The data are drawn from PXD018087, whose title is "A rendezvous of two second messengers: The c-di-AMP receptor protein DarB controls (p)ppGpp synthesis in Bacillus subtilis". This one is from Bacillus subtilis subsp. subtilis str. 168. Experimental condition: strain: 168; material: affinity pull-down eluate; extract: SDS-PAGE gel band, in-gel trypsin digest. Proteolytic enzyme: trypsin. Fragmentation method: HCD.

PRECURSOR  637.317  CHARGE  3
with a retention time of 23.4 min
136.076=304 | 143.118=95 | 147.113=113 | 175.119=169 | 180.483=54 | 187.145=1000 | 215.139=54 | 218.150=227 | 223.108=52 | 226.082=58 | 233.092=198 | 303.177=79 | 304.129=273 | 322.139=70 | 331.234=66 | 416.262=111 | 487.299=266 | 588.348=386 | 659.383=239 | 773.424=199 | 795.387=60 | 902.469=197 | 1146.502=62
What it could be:
  YSAVQGTATEENATAIQR (99%)
Modifications: none
Monoisotopic mass: 1908.9177 Da
Cleavages seen: 9 of 17
Protein: Uncharacterized ABC transporter extracellular-binding protein YurO (yurO, O32156)
Location: 344-361
Observed mass: 1908.929 Da
Order not fixed by the main ion series: Y1-A3, V4-E10
Ion assignments:
- y1 +R, 175.119
- y2 +Q, 303.177
- y3 +I, 416.262
- y4 +A, 487.299
- y5 +T, 588.348
- y6 +A, 659.383
- y7 +N, 773.424
- y8 +E, 902.469
- b3 +YSA, 322.139
- b2-H2O, 233.092
- b3-H2O, 304.129
- a2, 223.108
- imm Y, 136.076